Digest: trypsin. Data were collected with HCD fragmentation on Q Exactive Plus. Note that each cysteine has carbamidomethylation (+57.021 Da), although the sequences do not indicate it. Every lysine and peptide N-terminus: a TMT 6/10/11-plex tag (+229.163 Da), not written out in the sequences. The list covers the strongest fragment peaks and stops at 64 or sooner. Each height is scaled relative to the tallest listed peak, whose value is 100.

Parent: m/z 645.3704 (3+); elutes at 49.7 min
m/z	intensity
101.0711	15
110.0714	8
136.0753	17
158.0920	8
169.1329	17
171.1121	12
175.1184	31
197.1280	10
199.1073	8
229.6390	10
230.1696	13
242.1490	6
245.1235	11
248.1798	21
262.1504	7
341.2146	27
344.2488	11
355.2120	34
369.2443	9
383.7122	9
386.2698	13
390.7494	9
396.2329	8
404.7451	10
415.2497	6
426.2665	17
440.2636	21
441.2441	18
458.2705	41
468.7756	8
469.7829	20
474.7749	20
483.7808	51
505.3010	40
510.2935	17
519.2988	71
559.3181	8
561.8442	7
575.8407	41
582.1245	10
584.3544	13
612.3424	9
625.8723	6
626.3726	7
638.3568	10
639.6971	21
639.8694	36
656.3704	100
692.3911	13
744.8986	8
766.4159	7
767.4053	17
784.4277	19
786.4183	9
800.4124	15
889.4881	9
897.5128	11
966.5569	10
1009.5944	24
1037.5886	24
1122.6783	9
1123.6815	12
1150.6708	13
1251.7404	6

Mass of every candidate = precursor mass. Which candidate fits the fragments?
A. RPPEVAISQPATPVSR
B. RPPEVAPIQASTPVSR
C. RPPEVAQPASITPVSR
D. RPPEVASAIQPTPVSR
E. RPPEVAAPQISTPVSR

The answer is RPPEVASAIQPTPVSR, option D. Matches among the b and y ions: 9 for A, 9 for B, 9 for C, 19 for D and 9 for E.

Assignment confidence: secure
Assignments: 101.07 -> immonium Q | 158.09 -> y_1-NH3 | 169.13 -> internal PV-CO | 171.11 -> internal VA | 175.12 -> y_1 | 197.13 -> internal PV | 199.11 -> internal PT | 229.64 -> y_4++ | 230.17 -> intact tag | 242.15 -> internal IQ | 245.12 -> y_2-NH3 | 262.15 -> y_2 | 355.21 -> b_4++ | 383.71 -> y_7-H2O++ | 386.27 -> b_1 | 396.23 -> b_5-NH3++ | 404.75 -> b_5++ | 440.26 -> b_6++ | 441.24 -> y_4-NH3 | 458.27 -> y_4 | 474.77 -> b_7-H2O++ | 483.78 -> b_7++ | 510.29 -> b_8-H2O++ | 519.30 -> b_8++ | 559.32 -> y_5 | 575.84 -> b_9++ | 638.36 -> y_6-H2O | 639.70 -> precursor-NH3+++ | 639.87 -> b_10++ | 656.37 -> y_6 | 692.39 -> b_4-NH3 | 766.42 -> y_7-H2O | 767.41 -> y_7-NH3 | 784.43 -> y_7 | 897.51 -> y_8 | 966.56 -> b_7 | 1009.59 -> a_8 | 1037.59 -> b_8 | 1122.68 -> a_9 | 1123.68 -> a_9 isotope | 1150.67 -> b_9